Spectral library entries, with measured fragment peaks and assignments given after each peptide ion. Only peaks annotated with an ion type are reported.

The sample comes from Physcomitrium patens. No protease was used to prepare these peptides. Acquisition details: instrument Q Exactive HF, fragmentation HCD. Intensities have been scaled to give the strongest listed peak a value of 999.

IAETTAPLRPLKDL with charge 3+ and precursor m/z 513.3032
157.133 483 a2
185.128 495 b2
476.304 439 y8^2
562.346 196 y10^2
612.871 413 y11^2
668.388 193 y12-18^2
677.391 580 y12^2
703.906 159 b13^2
705.478 135 internal PLRPLK
712.911 525 y13^2
951.600 999 y8
1022.637 247 y9
1123.684 159 y10
How sure: 0.99

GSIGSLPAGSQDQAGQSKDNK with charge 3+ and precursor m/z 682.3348
240.135 88 b3-18
258.145 36 b3
261.156 69 y2
315.167 32 b4
384.188 41 b5-18
497.273 70 b6-18
591.311 26 y5
717.337 30 y14^2
756.857 78 y15-18^2
757.352 87 y15-17^2
765.862 999 y15^2
776.390 38 y7
822.404 100 y16^2
826.408 28 b18-18^2
847.424 31 y8
865.918 78 y17^2
884.419 65 b19-17^2
894.430 311 y18^2
975.487 32 y9
1090.508 26 y10
1362.622 26 y13
How sure: 0.99

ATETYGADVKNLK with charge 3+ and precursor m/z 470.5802
129.066 184 internal GA
129.102 999 y1-18
130.086 99 y1-17
136.076 815 imm(Y)
145.097 529 a2
147.113 123 y1
155.081 224 b2-18
173.092 405 b2
203.102 265 internal TE-28
213.087 162 internal TE-18
231.097 269 internal TE
260.198 103 y2
284.124 128 b3-18
301.205 274 y5^2
374.240 173 y3
422.748 430 y8^2
464.577 103 prec-18^3
502.336 198 y4
504.280 511 y9^2
554.804 540 y10^2
601.401 199 y5
610.320 406 y11-18^2
619.325 263 y11^2
716.430 267 y6
787.465 162 y7
844.489 823 y8
1007.551 276 y9
How sure: 0.99

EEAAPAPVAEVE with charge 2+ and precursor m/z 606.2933
130.050 144 y1-18
148.060 758 y1
231.097 141 a2
240.134 124 internal AAP
247.128 999 y2
259.093 159 b2
268.165 273 internal APV
300.155 167 internal VAE
312.119 702 b3-18
330.129 285 b3
365.218 357 internal PAPV
383.156 328 b4-18
397.208 556 internal PVAE
401.166 189 b4
436.254 323 internal PAPVA
496.277 225 internal PVAEV
498.218 119 b5
551.247 240 b6-18
565.298 800 internal PAPVAE
569.256 449 b6
643.330 349 y6
765.377 403 b8
811.420 193 y8
836.415 264 b9
965.456 599 b10
How sure: 0.99

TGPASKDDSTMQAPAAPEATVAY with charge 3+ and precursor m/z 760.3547
169.097 93 internal PA
182.081 776 y1
227.103 170 internal PE
240.134 241 internal APA
253.119 834 y2
260.107 128 internal MQ
298.140 464 internal APE
327.167 110 b4
343.195 135 internal ATVA
399.188 215 internal PEAT
466.231 118 internal PAAPE
471.713 116 b10-18^2
537.231 78 b11-18^2
537.268 212 internal PAAPEA
569.295 132 internal PEATVA
601.263 82 b12-18^2
610.268 471 b12^2
636.782 128 b13-18^2
645.787 434 b13^2
729.833 124 b15^2
750.368 102 y7
756.841 82 b16-17^2
765.350 252 b16^2
859.383 114 b9
878.396 112 b18^2
913.917 119 b19^2
942.418 230 b10-18
955.436 135 b20-18^2
960.428 359 b10
989.495 222 y10
1073.457 90 b11-18
1091.469 433 b11
1219.526 278 b12
1272.558 101 b13-18
1273.550 109 b13-18 13C
1290.565 999 b13
1458.653 110 b15
1529.691 620 b16
How sure: 0.99

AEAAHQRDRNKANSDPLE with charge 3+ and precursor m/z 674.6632
173.092 53 a2
183.149 70 internal PL-28
201.087 50 b2
211.144 114 internal PL
261.144 63 y2
272.124 25 b3
358.197 259 y3
607.970 34 y16^3
668.660 54 prec-18^3
668.992 86 prec-17^3
731.868 30 b13^2
766.378 47 b14-18^2
775.382 63 b14^2
823.891 186 b15-18^2
832.896 999 b15^2
840.418 20 y14^2
866.928 68 y15-18^2
879.406 32 b8
881.422 131 b16^2
911.450 23 y16^2
929.454 16 b17-17^2
937.964 191 b17^2
How sure: 0.99